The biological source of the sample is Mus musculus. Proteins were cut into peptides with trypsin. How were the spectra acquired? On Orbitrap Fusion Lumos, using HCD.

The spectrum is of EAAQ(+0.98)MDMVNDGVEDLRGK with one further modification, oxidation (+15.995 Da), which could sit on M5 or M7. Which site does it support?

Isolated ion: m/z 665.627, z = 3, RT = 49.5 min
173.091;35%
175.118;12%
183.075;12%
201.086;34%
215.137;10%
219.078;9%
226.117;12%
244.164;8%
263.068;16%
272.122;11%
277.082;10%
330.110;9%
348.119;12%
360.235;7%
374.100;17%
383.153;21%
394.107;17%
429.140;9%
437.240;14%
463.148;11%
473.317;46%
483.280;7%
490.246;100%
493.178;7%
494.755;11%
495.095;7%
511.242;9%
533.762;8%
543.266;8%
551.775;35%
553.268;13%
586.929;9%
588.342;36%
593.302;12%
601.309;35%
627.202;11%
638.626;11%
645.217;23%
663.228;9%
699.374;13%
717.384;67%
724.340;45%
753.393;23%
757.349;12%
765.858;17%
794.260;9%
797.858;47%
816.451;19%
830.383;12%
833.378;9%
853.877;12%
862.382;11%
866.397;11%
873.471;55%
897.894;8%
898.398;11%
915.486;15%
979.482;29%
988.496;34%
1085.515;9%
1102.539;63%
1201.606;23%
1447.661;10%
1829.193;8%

M5 accounts for b6 at 663.228, y13^2 at 724.340 and y13 at 1447.661, which M7 cannot do. The position is M5, as in EAAQ(+0.98)M(+15.99)DMVNDGVEDLRGK.

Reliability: 99%
Fragment assignments:
mz,ion
360.235,y3
473.317,y4
588.342,y5
717.384,y6
816.451,y7
873.471,y8
437.240,y8^2
988.496,y9
494.755,y9^2
1102.539,y10
551.775,y10^2
1201.606,y11
601.309,y11^2
1447.661,y13
724.340,y13^2
797.858,y14^2
862.382,y15^2
897.894,y16^2
201.086,b2
272.122,b3
663.228,b6
794.260,b7
699.374,y6-H2O
1085.515,y10-NH3
543.266,y10-NH3^2
765.858,y14-CH4SO^2
830.383,y15-CH4SO^2
183.075,b2-H2O
383.153,b4-H2O
645.217,b6-H2O
173.091,a2
263.068,int(M(+15.99)D)
277.082,int(Q(+0.98)M(+15.99))
348.119,int(AQ(+0.98)M(+15.99))
394.107,int(M(+15.99)DM)
463.148,int(AQ(+0.98)M(+15.99)D)
493.178,int(M(+15.99)DMV)
898.398,y16^2 isotope